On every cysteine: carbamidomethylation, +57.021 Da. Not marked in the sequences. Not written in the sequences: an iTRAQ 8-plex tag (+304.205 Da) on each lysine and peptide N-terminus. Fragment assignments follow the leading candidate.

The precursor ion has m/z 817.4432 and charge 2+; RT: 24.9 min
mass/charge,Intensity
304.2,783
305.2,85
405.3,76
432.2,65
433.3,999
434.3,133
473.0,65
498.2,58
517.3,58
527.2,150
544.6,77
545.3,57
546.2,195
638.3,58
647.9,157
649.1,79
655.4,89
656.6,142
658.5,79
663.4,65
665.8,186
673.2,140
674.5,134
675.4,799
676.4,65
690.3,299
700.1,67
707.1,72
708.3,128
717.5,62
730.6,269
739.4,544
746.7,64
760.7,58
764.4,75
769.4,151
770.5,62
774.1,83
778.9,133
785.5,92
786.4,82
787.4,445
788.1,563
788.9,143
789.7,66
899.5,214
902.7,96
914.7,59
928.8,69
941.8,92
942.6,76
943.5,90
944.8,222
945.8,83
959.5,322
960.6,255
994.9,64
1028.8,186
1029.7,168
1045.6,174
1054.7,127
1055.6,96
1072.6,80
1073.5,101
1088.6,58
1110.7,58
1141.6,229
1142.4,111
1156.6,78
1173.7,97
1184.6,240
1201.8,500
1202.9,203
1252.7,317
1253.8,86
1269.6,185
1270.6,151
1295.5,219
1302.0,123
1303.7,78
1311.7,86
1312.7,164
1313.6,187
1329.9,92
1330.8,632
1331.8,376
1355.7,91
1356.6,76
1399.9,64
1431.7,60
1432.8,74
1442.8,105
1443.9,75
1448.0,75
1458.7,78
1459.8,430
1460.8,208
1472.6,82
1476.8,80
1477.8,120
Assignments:
* 304.2 = y2
* 405.3 = a1
* 433.3 = y3 or b1
* 658.5 = b3-17
* 675.4 = b3
* 676.4 = b3 M+1
* 690.3 = y5
* 944.8 = b5
* 945.8 = b5 M+1
* 959.5 = y7
* 1054.7 = b6-18
* 1055.6 = b6-18 M+1
* 1072.6 = b6
* 1088.6 = y8
* 1173.7 = a7
* 1184.6 = b7-17 or y9-17
* 1201.8 = y9 or b7
* 1312.7 = b8-18
* 1330.8 = b8
* 1331.8 = b8 M+1
* 1442.8 = b9-17
* 1443.9 = b9-17 M+1
* 1459.8 = b9
* 1460.8 = b9 M+1
Leading candidate: QLELRQEEER
Estimated probability: 0.99
PTMs: only the fixed ones; Chemical formula: C61[13C]7H116N21[15N]O24; Calculated mass: 1632.8738 Da; Mass error: -1.2 ppm; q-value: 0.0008; Residues whose order the peaks leave open: Q1-L2, L4-R5

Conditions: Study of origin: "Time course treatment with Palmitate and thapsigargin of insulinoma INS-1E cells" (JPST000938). The sample comes from Rattus rattus. The sample: material: INS-1E insulinoma cells; strain: INS-1E. Proteolysis was carried out with trypsin. The fragmentation method was CID, and the measurements were made on LTQ Orbitrap Velos. Low-resolution MS/MS; allow 0.5 m/z on fragment masses.